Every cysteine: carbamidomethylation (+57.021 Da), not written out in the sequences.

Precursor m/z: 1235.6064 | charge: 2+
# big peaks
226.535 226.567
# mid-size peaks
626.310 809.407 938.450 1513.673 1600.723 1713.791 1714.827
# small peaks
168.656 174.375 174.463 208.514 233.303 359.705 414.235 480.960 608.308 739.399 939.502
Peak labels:
739.399  b8-H2O+
809.407  y7+
938.450  y8+
1600.723  y13+
Ranked matches:
1. LDGGVTTLLSPWEYEPYSSVEK	60%

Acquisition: Species sampled: Fomitopsis pinicola. Enzymatic digestion was performed using trypsin. Data were collected on Orbitrap Exploris 480.